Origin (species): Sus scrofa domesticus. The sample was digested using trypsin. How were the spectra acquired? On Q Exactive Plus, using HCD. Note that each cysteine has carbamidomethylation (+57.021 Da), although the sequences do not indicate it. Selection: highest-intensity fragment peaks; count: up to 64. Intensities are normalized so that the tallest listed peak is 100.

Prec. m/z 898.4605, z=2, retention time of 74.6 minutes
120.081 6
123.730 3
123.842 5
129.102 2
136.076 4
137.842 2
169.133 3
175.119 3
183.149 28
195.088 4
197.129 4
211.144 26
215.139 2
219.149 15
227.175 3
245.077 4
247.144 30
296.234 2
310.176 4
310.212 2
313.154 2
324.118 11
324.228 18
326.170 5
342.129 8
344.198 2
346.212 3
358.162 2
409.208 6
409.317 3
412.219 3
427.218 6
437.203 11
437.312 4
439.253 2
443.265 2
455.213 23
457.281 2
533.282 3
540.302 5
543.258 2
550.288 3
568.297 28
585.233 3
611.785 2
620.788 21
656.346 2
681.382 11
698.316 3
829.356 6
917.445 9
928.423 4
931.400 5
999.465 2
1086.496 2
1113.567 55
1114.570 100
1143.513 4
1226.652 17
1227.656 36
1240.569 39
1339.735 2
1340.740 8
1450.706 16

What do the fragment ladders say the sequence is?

The precursor m/z of 898.4605 at charge 2+ translates to a neutral mass of 1794.906 Da.

y series, C-terminal residue first, counted from water plus a proton (19.018):
y2 310.176: +291.158 = a gap that could be K + Y
y4 585.233: +275.057 = a gap that could be C(+57.02) + D
y5 698.316: +113.083 = L/I
y6 829.356: +131.040 = M
y7 928.423: +99.067 = V
y8 999.465: +71.042 = A
y9 1086.496: +87.031 = S
y10 1143.513: +57.017 = G
y11 1240.569: +97.056 = P
y13 1450.706: +210.137 = a gap that could be L/I + P
The gap from the last y ion to the whole peptide (MH+) is 345.21, which corresponds to a gap, left open

Beginning at a proton (1.007), read the b ions from the N-terminus:
b2 247.144: +246.137 = a gap that could be F + V
b3 346.212: +99.068 = V
b4 443.265: +97.053 = P

Joining the ladders at b 443.265 and y 1240.569: 113.09 = L/I

The steps fix [246.137]VPLPGSAVML[275.057][291.158], where a mass stands for residues that they leave open. Leu and Ile weigh the same, so both are written L.

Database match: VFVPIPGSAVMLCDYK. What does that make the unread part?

246.137 Da is VF, whose residues add up to 246.137.
275.057 Da is C(+57.02)D, whose residues add up to 275.058.
291.158 Da is YK, whose residues add up to 291.158.
Peptide mass: 1794.905 Da (calculated).

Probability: 99%
Peak assignments: 120.08 -> immonium F, 129.10 -> y1-H2O, 136.08 -> immonium Y, 219.15 -> a2, 247.14 -> b2, 310.18 -> y2, 310.21 -> int(VPI), 344.20 -> int(FVP), 346.21 -> b3, 412.22 -> int(PGSAV), 443.27 -> b4, 457.28 -> int(FVPI), 543.26 -> int(PGSAVM), 585.23 -> y4, 611.79 -> y11-H2O++, 620.79 -> y11++, 698.32 -> y5, 829.36 -> y6, 928.42 -> y7, 999.47 -> y8, 1086.50 -> y9, 1143.51 -> y10, 1240.57 -> y11, 1450.71 -> y13